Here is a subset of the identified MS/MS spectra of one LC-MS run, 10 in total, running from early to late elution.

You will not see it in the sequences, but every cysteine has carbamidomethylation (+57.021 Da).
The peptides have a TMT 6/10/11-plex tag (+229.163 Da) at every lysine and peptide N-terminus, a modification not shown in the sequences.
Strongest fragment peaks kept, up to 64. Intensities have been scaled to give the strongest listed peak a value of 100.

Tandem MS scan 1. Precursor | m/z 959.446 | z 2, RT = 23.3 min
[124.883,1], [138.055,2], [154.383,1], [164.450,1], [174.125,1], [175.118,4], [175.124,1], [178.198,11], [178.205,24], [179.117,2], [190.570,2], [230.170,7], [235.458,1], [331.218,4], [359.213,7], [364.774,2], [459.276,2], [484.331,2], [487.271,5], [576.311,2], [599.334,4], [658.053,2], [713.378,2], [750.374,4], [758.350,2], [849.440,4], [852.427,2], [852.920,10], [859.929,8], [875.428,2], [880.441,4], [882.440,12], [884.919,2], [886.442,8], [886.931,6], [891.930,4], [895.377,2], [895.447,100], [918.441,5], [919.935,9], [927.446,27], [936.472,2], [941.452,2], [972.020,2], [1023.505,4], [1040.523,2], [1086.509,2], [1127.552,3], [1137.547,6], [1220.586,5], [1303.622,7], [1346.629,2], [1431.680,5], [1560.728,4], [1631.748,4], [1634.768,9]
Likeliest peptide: EQM(+15.99)M(+15.99)NSSVSSGSGSLR [90%]
Calculated monoisotopic mass: 1916.8771 Da
Fragment assignments:
175.118,y1
576.311,y6
750.374,y8
849.440,y9
936.472,y10
1023.505,y11
1137.547,y12
359.213,b1
487.271,b2
895.377,b5
1220.586,y13-CH4SO
331.218,a1
459.276,a2
927.446,precursor-CH4SO²⁺
230.170,tag ion

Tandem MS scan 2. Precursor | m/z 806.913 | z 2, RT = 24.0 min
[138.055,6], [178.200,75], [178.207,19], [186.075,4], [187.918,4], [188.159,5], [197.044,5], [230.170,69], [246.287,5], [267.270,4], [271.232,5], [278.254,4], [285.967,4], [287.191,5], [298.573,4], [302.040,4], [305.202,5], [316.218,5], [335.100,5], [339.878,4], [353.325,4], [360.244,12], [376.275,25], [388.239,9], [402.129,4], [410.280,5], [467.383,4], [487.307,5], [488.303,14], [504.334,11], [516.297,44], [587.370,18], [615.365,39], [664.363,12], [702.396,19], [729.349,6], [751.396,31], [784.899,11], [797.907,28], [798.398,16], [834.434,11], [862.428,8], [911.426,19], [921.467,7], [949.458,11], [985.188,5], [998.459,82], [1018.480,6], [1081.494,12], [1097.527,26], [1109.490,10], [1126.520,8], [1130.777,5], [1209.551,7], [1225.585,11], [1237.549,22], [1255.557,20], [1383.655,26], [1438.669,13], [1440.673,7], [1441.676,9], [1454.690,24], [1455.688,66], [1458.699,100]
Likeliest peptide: GTQVSCSCQK [99%]
Calculated monoisotopic mass: 1611.8115 Da
Fragment assignments:
376.275,y1
504.334,y2
664.363,y3
751.396,y4
911.426,y5
998.459,y6
1097.527,y7
1225.585,y8
287.191,b1
388.239,b2
516.297,b3
615.365,b4
702.396,b5
862.428,b6
949.458,b7
1109.490,b8
1237.549,b9
487.307,y2-NH3
360.244,a2
488.303,a3
587.370,a4
834.434,a6
921.467,a7
1081.494,a8
1209.551,a9
797.907,precursor-H2O²⁺
798.398,precursor-NH3²⁺
335.100,internal-SCS
230.170,tag ion

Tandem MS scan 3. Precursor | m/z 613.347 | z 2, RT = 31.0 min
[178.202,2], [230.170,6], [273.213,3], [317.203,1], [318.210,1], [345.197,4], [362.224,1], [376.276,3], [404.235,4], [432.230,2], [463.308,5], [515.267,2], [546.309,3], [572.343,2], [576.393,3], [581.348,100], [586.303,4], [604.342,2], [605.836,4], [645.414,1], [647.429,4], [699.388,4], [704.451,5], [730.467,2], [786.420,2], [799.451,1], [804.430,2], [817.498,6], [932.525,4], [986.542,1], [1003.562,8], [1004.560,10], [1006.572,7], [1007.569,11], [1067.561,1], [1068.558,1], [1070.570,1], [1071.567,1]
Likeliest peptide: DSM(+15.99)ALSK [90%]
Calculated monoisotopic mass: 1224.6790 Da
Fragment assignments:
376.276,y1
463.308,y2
576.393,y3
647.429,y4
345.197,b1
432.230,b2
730.467,y5-CH4SO
817.498,y6-CH4SO
515.267,b3-CH4SO
586.303,b4-CH4SO
699.388,b5-CH4SO
786.420,b6-CH4SO
317.203,a1
404.235,a2
581.348,precursor-CH4SO²⁺
604.342,precursor-H2O²⁺
230.170,tag ion

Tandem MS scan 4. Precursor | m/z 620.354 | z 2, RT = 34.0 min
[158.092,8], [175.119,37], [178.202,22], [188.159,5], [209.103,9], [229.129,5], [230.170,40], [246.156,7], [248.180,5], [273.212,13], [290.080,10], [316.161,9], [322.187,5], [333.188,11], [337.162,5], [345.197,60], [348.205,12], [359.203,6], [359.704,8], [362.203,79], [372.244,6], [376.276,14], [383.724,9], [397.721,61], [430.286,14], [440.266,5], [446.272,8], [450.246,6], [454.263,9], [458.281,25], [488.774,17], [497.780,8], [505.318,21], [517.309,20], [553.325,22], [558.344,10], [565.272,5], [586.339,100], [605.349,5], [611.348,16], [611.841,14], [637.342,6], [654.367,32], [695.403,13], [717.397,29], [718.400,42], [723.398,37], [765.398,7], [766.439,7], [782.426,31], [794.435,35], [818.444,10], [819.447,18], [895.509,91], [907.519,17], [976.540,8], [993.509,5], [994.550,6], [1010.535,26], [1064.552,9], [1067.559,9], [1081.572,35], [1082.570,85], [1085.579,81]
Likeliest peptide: DIQHAISAR [99%]
Calculated monoisotopic mass: 1238.6934 Da
Fragment assignments:
175.119,y1
246.156,y2
333.188,y3
446.272,y4
517.309,y5
654.367,y6
782.426,y7
895.509,y8
345.197,b1
458.281,b2
586.339,b3
723.398,b4
362.203,b4²⁺
794.435,b5
397.721,b5²⁺
907.519,b6
454.263,b6²⁺
994.550,b7
497.780,b7²⁺
158.092,y1-NH3
229.129,y2-NH3
316.161,y3-NH3
637.342,y6-NH3
765.398,y7-NH3
440.266,b2-H2O
976.540,b7-H2O
488.774,b7-H2O²⁺
430.286,a2
558.344,a3
695.403,a4
766.439,a5
611.348,precursor-H2O²⁺
611.841,precursor-NH3²⁺
209.103,internal-HA
322.187,internal-HAI
337.162,internal-QHA
450.246,internal-IQHA
230.170,tag ion

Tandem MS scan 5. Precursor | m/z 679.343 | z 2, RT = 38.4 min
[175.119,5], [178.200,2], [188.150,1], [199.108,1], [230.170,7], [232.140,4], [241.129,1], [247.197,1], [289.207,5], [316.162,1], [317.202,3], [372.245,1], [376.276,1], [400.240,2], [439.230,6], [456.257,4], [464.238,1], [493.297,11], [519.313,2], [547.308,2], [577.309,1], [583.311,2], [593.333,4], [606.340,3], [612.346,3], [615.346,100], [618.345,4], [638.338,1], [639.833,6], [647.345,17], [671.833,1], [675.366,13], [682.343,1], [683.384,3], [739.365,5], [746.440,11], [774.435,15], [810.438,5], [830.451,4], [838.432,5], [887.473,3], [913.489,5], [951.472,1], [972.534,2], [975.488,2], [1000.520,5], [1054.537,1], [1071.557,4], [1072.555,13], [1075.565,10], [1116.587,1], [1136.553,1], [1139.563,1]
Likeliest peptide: SM(+15.99)FAGVPTM(+15.99)R [90%]
Calculated monoisotopic mass: 1356.6733 Da
Fragment assignments:
175.119,y1
317.202,b1
464.238,b2
682.343,b4
739.365,b5
838.432,b6
456.257,y4-CH4SO
612.346,y6-CH4SO
683.384,y7-CH4SO
830.451,y8-CH4SO
400.240,b2-CH4SO
547.308,b3-CH4SO
618.345,b4-CH4SO
675.366,b5-CH4SO
774.435,b6-CH4SO
972.534,b8-CH4SO
289.207,a1
583.311,a3
810.438,a6
647.345,precursor-CH4SO²⁺
230.170,tag ion

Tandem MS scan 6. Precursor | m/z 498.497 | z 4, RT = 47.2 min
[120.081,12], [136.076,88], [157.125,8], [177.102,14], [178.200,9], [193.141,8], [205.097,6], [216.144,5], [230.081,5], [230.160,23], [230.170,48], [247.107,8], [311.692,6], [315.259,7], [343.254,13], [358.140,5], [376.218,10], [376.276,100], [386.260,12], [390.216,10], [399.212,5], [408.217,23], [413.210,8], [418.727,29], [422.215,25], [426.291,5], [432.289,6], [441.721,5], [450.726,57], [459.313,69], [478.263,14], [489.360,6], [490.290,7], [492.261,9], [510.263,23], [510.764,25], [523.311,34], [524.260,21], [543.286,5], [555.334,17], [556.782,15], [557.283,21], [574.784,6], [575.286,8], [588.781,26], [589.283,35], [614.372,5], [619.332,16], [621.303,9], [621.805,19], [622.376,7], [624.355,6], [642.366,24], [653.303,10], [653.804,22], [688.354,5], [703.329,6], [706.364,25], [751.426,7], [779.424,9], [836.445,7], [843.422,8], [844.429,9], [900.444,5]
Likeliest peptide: LM(+15.99)ESHGFEEYM(+15.99)K [99%]
Calculated monoisotopic mass: 1989.9582 Da
Fragment assignments:
376.276,y1
523.311,y2
574.784,y7²⁺
343.254,b1
490.290,b2
619.332,b3
706.364,b4
843.422,b5
422.215,b5²⁺
900.444,b6
450.726,b6²⁺
524.260,b7²⁺
588.781,b8²⁺
653.303,b9²⁺
459.313,y2-CH4SO
622.376,y3-CH4SO
426.291,b2-CH4SO
555.334,b3-CH4SO
642.366,b4-CH4SO
688.354,b4-H2O
779.424,b5-CH4SO
413.210,b5-H2O²⁺
836.445,b6-CH4SO
441.721,b6-H2O²⁺
315.259,a1
177.102,internal-GF-CO
205.097,internal-GF
120.081,F immonium
136.076,Y immonium
230.170,tag ion
575.286,y7²⁺ iso1
589.283,b8²⁺ iso1
844.429,b5 iso1

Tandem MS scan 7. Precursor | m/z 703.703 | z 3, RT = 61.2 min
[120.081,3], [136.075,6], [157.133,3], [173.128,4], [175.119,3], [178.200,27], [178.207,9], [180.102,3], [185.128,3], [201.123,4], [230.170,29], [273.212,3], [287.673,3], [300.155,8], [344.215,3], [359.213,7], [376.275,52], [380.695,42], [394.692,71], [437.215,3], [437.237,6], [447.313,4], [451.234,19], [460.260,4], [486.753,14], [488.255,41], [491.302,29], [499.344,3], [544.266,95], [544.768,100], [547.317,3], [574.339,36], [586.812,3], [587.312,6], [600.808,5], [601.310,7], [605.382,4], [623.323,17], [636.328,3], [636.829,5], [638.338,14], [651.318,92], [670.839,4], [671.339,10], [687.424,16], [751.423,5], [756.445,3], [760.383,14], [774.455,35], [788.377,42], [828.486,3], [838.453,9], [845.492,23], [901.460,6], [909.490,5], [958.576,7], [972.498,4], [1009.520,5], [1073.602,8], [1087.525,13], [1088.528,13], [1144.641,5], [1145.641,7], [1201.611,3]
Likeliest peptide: EEYHLADLASLM(+15.99)DK [99%]
Calculated monoisotopic mass: 2108.0866 Da
Fragment assignments:
376.275,y1
491.302,y2
638.338,y3
751.423,y4
838.453,y5
909.490,y6
359.213,b1
488.255,b2
651.318,b3
788.377,b4
394.692,b4²⁺
901.460,b5
451.234,b5²⁺
972.498,b6
486.753,b6²⁺
1087.525,b7
544.266,b7²⁺
600.808,b8²⁺
636.328,b9²⁺
574.339,y3-CH4SO
687.424,y4-CH4SO
774.455,y5-CH4SO
845.492,y6-CH4SO
958.576,y7-CH4SO
1073.602,y8-CH4SO
1144.641,y9-CH4SO
670.839,b10-H2O²⁺
460.260,a2
623.323,a3
760.383,a4
157.133,internal-LA-CO
173.128,internal-SL-CO
185.128,internal-LA
201.123,internal-SL
300.155,internal-LAD
437.215,internal-HLAD
136.075,Y immonium
230.170,tag ion
544.768,b7²⁺ iso1
601.310,b8²⁺ iso1
636.829,b9²⁺ iso1
1088.528,b7 iso1

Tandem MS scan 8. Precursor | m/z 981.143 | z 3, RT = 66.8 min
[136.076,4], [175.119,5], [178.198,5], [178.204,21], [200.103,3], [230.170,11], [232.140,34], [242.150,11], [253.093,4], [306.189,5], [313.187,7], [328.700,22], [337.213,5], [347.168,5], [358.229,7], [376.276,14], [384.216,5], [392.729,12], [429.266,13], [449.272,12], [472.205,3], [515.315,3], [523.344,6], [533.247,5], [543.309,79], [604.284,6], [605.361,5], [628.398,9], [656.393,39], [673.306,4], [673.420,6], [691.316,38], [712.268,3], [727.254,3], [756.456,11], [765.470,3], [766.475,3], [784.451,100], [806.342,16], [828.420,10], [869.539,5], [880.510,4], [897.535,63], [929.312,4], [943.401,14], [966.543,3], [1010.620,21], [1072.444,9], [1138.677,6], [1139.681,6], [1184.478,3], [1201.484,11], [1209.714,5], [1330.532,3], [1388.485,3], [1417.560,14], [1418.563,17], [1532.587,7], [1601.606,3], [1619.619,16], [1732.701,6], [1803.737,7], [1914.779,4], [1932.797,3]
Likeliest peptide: GAANLQLIQALSDSEEEHDSAWDGR [99%]
Calculated monoisotopic mass: 2940.4052 Da
Fragment assignments:
175.119,y1
232.140,y2
347.168,y3
533.247,y4
604.284,y5
691.316,y6
806.342,y7
943.401,y8
472.205,y8²⁺
1072.444,y9
1201.484,y10
1330.532,y11
1417.560,y12
1532.587,y13
1619.619,y14
1732.701,y15
1803.737,y16
358.229,b2
429.266,b3
543.309,b4
656.393,b5
784.451,b6
897.535,b7
1010.620,b8
1138.677,b9
1209.714,b10
673.306,y6-H2O
1601.606,y14-H2O
1914.779,y17-NH3
880.510,b7-NH3
515.315,a4
628.398,a5
756.456,a6
869.539,a7
200.103,internal-QA
242.150,internal-LQ
253.093,internal-HD
313.187,internal-IQA
230.170,tag ion
1139.681,b9 iso1
1418.563,y12 iso1

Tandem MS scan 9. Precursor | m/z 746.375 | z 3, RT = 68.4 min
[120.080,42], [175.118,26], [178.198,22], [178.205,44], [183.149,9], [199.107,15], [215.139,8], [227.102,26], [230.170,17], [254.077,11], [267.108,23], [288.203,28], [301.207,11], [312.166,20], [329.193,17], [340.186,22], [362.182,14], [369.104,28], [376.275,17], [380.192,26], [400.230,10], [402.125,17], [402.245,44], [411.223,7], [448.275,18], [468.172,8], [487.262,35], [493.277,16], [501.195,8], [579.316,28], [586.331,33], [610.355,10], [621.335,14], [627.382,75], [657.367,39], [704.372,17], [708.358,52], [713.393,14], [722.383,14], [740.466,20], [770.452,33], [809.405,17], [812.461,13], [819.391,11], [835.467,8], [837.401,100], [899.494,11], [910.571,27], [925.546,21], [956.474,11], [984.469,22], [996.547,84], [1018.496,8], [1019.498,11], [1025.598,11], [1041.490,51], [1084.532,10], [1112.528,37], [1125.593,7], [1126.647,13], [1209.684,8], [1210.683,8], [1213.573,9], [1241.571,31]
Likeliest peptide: AFMEEFGAEPELAVSAPGR [99%]
Calculated monoisotopic mass: 2236.1037 Da
Fragment assignments:
175.118,y1
329.193,y3
400.230,y4
487.262,y5
586.331,y6
657.367,y7
770.452,y8
899.494,y9
996.547,y10
1125.593,y11
301.207,b1
448.275,b2
579.316,b3
708.358,b4
837.401,b5
984.469,b6
1041.490,b7
1112.528,b8
1241.571,b9
312.166,y3-NH3
819.391,b5-H2O
809.405,a5
956.474,a6
1084.532,a8
1213.573,a9
199.107,internal-EP-CO
227.102,internal-EP
340.186,internal-PEL
411.223,internal-PELA
120.080,F immonium
230.170,tag ion

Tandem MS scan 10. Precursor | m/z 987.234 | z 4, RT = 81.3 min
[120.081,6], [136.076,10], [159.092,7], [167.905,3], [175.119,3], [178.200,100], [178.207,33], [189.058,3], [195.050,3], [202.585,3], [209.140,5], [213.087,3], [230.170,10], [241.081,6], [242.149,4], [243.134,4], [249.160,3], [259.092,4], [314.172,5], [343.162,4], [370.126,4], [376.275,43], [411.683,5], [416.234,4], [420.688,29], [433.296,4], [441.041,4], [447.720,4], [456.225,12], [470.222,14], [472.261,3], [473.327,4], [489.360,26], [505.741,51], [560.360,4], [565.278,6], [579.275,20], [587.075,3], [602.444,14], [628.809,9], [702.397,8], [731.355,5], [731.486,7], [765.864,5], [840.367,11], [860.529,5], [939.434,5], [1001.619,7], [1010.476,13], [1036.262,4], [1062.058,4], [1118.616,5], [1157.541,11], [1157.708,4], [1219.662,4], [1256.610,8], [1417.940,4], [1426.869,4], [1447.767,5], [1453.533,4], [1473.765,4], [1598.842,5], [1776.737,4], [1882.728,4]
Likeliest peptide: ADHGDDVAFVFGSYLWDM(+15.99)NLDLTEEEELLK [90%]
Calculated monoisotopic mass: 3944.9072 Da
Fragment assignments:
376.275,y1
489.360,y2
602.444,y3
731.486,y4
860.529,y5
1118.616,y7
1219.662,y8
1447.767,y10
416.234,b2
840.367,b6
420.688,b6²⁺
939.434,b7
470.222,b7²⁺
1010.476,b8
505.741,b8²⁺
1157.541,b9
579.275,b9²⁺
1256.610,b10
628.809,b10²⁺
411.683,b6-H2O²⁺
241.081,internal-EE-H2O
243.134,internal-EL
259.092,internal-EE
343.162,internal-NLD
120.081,F immonium
136.076,Y immonium
159.092,W immonium
230.170,tag ion

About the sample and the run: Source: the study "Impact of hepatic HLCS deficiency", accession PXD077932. Organism(s): Mus musculus. For digestion, trypsin was used. Instrument: Orbitrap Fusion Lumos, HCD.